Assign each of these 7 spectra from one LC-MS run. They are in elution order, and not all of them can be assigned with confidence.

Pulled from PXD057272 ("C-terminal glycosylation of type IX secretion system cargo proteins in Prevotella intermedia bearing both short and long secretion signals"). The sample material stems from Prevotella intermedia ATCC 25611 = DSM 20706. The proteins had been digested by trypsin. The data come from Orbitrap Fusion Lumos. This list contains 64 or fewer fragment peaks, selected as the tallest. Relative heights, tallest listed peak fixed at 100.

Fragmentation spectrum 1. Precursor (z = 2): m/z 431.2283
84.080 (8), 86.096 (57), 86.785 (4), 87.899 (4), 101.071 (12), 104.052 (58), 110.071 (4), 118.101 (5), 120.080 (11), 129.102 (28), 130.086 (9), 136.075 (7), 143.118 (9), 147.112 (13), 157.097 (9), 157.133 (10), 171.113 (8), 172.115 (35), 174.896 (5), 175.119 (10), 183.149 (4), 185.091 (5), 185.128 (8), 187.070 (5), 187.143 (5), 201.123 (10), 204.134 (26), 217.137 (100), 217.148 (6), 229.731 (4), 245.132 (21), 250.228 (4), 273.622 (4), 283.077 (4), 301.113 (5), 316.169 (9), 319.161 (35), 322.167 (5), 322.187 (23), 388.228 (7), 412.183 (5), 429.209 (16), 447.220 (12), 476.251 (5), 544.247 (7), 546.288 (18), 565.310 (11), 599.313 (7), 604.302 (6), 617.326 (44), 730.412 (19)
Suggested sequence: MLAVQN(deam)GK (0.98)
Mods: deamidation on N6
Neutral mass: 860.442 Da
Peak identities: 217.137 = a2; 104.052 = imm(M); 86.096 = imm(L/I); 617.326 = y6; 319.161 = y3; 129.102 = y1-H2O; 204.134 = y2; 245.132 = b2; 730.412 = y7; 546.288 = y5; 429.209 = y4-H2O; 147.112 = y1; 447.220 = y4; 101.071 = imm(Q); 157.133 = internal LA-CO; 143.118 = internal AV-CO; 130.086 = y1-NH3; 316.169 = b3; 171.113 = internal AV; 84.080 = imm(K-NH3); 185.128 = internal LA; 301.113 = internal QN(deam)G

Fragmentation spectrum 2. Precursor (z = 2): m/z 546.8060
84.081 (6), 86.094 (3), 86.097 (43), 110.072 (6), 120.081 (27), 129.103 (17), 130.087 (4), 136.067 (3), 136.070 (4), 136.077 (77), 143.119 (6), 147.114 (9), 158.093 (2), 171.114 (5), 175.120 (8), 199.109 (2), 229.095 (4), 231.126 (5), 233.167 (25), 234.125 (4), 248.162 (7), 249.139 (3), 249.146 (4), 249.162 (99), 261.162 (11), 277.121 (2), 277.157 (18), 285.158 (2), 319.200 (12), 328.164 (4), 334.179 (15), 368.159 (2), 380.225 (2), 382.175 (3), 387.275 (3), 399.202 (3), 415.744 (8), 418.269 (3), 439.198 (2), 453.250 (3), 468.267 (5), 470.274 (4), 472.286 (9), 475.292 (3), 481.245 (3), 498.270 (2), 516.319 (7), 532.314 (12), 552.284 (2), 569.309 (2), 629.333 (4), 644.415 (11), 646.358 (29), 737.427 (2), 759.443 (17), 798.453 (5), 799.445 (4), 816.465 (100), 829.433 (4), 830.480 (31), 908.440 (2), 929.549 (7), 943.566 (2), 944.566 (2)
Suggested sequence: YIGINGGVATK (0.99)
Mods: none
Neutral mass: 1091.597 Da
Peptide ends: one end was not made by the enzyme
Peak identities: 816.465 = y9; 249.162 = a2; 136.077 = imm(Y); 86.097 = imm(L/I); 646.358 = y7; 277.157 = b2; 129.103 = y1-H2O; 759.443 = y8; 334.179 = b3; 319.200 = y3; 532.314 = y6; 147.114 = y1; 248.162 = y2; 929.549 = y10; 84.081 = imm(K-NH3); 143.119 = internal IG-CO; 798.453 = y9-H2O; 171.114 = internal IG; 799.445 = y9-NH3; 328.164 = internal NGGV; 130.087 = y1-NH3; 629.333 = y7-NH3; 229.095 = internal NGG; 475.292 = y5; 418.269 = y4; 285.158 = internal GIN; 380.225 = y8 2+

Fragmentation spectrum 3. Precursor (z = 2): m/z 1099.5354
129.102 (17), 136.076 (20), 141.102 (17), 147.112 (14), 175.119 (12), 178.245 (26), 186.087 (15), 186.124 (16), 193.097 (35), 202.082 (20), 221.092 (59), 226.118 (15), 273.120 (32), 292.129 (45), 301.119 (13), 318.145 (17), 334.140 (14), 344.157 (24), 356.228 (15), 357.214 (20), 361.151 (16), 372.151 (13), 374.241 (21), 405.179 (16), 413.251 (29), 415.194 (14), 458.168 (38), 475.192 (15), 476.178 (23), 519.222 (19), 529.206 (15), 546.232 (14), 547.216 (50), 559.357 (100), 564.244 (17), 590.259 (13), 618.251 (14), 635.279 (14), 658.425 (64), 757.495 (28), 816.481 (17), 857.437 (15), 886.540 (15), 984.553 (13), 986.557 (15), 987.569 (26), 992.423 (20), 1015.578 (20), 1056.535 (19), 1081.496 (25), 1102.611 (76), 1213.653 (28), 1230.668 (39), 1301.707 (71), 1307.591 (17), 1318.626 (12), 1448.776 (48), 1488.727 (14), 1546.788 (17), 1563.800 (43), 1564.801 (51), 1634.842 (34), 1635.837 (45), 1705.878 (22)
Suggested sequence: GYASNAADFAQSEEVVK(cam)QVK (0.90)
Mods: carbamidomethylation on K17
Neutral mass: 2197.056 Da
Peak identities: 559.357 = y4; 1102.611 = y9; 1301.707 = y11; 658.425 = y5; 221.092 = b2; 1564.801 = y13 13C; 547.216 = b6-NH3; 1448.776 = y12; 1635.837 = y14 13C; 292.129 = b3; 1563.800 = y13; 1230.668 = y10; 193.097 = a2; 1634.842 = y14; 273.120 = internal ASN; 413.251 = internal VK(cam)Q; 757.495 = y6; 1213.653 = y10-NH3; 344.157 = internal ASNA; 476.178 = b5-NH3; 1705.878 = y15; 374.241 = y3; 136.076 = imm(Y); 202.082 = internal SN; 357.214 = y3-NH3; 1015.578 = y8; 129.102 = y1-H2O; 564.244 = b6; 1546.788 = y13-NH3; 361.151 = b4-H2O; 405.179 = internal AADF; 886.540 = y7; 475.192 = b5-H2O; 356.228 = y3-H2O; 186.087 = internal NA; 546.232 = b6-H2O; 618.251 = b7-NH3; 635.279 = b7; 334.140 = internal ADF; 147.112 = y1; 372.151 = internal NAAD

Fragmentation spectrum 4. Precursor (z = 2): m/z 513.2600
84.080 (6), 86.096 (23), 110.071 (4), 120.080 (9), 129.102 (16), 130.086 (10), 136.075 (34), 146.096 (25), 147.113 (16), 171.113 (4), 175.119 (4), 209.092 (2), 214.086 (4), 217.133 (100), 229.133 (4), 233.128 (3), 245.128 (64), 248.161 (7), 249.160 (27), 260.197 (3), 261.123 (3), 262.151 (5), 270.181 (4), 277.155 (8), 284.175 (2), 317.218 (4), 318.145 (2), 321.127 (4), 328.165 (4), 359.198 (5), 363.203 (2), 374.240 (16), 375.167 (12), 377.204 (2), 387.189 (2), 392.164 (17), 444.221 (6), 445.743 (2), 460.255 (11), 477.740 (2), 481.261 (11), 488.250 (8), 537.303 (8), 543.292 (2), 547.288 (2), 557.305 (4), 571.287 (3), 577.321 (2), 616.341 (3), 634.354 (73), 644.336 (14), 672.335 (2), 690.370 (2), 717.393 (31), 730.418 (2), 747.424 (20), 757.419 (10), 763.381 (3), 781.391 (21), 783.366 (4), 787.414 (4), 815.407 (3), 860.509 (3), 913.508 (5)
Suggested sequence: (+26)-AFM(ox)PYGGIK (0.70) / none of these (0.30)
Neutral mass: 1024.505 Da
Peak identities: 217.133 = a2; 634.354 = y6; 245.128 = b2; 136.075 = imm(Y); 717.393 = y7-CH4SO; 86.096 = imm(L/I); 781.391 = y7; 392.164 = b3; 374.240 = y4; 147.113 = y1; 129.102 = y1-H2O; 375.167 = internal PYGG; 481.261 = prec-CH4SO 2+; 130.086 = y1-NH3; 120.080 = imm(F); 537.303 = y5; 488.250 = internal PYGGI; 84.080 = imm(K-NH3); 317.218 = y3; 328.165 = b3-CH4SO; 171.113 = internal GI; 233.128 = internal PY-CO; 261.123 = internal PY; 260.197 = y2; 815.407 = b8-CH4SO; 318.145 = internal PYG

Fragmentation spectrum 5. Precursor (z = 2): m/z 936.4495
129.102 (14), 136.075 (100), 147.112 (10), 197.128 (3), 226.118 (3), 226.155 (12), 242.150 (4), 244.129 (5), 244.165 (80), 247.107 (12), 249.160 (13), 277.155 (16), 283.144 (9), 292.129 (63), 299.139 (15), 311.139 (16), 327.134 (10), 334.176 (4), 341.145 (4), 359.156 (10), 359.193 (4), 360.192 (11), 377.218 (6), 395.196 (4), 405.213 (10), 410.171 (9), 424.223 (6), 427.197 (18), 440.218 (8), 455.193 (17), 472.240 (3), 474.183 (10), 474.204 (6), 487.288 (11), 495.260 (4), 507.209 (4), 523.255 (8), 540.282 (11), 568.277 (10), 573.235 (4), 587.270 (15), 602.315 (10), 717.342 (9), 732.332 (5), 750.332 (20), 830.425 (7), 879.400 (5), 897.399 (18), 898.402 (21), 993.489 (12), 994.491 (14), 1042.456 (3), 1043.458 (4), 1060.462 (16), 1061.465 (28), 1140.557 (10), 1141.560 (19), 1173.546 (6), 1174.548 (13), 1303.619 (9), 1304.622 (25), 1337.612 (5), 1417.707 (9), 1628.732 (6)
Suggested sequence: GAYYLYFYIDN(deam)KDPK at M+1 (0.90)
Mods: deamidation on N11
Neutral mass: 1870.884 Da (M+1 peak)
Peak identities: 136.075 = imm(Y); 244.165 = y2; 292.129 = b3; 1304.622 = y10 13C; 1141.560 = y9 13C; 427.197 = a4; 455.193 = b4; 311.139 = internal YF; 277.155 = internal YL; 299.139 = internal YY-CO; 994.491 = y8 13C; 129.102 = y1-H2O; 249.160 = internal YL-CO; 226.155 = y2-H2O; 993.489 = y8; 487.288 = y4; 540.282 = a5; 327.134 = internal YY; 359.156 = internal DN(deam)K; 1140.557 = y9; 147.112 = y1; 602.315 = y5; 568.277 = b5; 474.183 = internal DN(deam)KD; 283.144 = internal YF-CO; 1303.619 = y10; 717.342 = y6; 440.218 = internal YYL; 830.425 = y7; 424.223 = internal LYF; 474.204 = internal YFY; 244.129 = internal N(deam)K; 359.193 = y3; 507.209 = internal YIDN(deam); 472.240 = internal IDN(deam)K

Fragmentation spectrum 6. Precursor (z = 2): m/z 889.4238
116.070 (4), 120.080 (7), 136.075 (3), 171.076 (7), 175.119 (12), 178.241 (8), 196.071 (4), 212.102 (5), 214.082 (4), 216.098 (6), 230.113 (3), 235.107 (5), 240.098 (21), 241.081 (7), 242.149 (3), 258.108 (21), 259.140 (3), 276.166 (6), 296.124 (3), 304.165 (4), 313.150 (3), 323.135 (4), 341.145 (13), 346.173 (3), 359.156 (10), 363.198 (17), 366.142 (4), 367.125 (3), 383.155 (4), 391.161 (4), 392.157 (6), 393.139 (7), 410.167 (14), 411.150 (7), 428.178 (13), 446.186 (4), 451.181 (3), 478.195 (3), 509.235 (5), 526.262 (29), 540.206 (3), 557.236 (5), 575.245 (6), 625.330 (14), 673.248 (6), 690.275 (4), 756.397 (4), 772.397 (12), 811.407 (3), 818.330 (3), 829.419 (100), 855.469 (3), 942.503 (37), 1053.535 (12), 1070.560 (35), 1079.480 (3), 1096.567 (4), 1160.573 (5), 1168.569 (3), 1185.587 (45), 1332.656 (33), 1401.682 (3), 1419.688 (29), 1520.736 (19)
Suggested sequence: (ac)-TNTSFDQIGFVYSTR (0.85) / none of these (0.15)
Mods: acetylation on the N-terminus
Neutral mass: 1776.833 Da
Peak identities: 829.419 = y7; 1185.587 = y10; 942.503 = y8; 1070.560 = y9; 1332.656 = y11; 1419.688 = y12; 526.262 = y4; 258.108 = b2; 240.098 = b2-H2O; 1520.736 = y13; 363.198 = y3; 625.330 = y5; 428.178 = b4-H2O; 341.145 = b3-H2O; 175.119 = y1; 772.397 = y6; 1053.535 = y9-NH3; 359.156 = b3; 120.080 = imm(F); 241.081 = b2-NH3; 276.166 = y2; 216.098 = internal NT; 575.245 = b5-H2O; 509.235 = y4-NH3; 235.107 = internal SF; 690.275 = b6-H2O; 391.161 = internal FDQ; 304.165 = internal GFV; 446.186 = b4; 116.070 = a1; 478.195 = internal SFDQ; 818.330 = b7-H2O; 1168.569 = y10-NH3; 811.407 = y7-H2O; 346.173 = y3-NH3; 136.075 = imm(Y); 1401.682 = y12-H2O; 451.181 = internal TSFD; 259.140 = y2-NH3; 242.149 = internal QI; 230.113 = a2

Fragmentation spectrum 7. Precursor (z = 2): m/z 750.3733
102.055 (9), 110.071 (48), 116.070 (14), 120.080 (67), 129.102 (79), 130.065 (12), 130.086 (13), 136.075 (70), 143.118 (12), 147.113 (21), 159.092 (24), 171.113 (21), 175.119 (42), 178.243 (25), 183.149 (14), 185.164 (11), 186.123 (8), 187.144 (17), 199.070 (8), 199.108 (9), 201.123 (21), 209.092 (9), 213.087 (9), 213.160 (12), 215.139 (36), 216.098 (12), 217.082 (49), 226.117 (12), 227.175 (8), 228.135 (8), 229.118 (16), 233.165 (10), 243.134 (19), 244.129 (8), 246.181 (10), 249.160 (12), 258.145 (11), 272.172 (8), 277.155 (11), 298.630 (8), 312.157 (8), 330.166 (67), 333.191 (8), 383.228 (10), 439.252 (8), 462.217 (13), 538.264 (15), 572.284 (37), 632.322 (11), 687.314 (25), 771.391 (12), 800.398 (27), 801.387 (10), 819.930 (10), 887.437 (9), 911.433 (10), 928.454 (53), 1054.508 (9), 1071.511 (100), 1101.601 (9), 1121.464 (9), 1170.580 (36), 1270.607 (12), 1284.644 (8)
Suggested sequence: TDLVE(me)QIDSYFR (0.90)
Mods: methylation on E5
Neutral mass: 1498.732 Da
Peak identities: 1071.511 = y8; 136.075 = imm(Y); 120.080 = imm(F); 330.166 = b3; 928.454 = b8; 217.082 = b2; 175.119 = y1; 1170.580 = y9; 215.139 = internal VE(me)-CO; 800.398 = y6; 687.314 = y5; 201.123 = internal DL-CO; 243.134 = internal VE(me); 229.118 = internal DL; 213.160 = internal LV; 185.164 = internal LV-CO; 911.433 = b8-NH3; 199.070 = b2-H2O; 312.157 = b3-H2O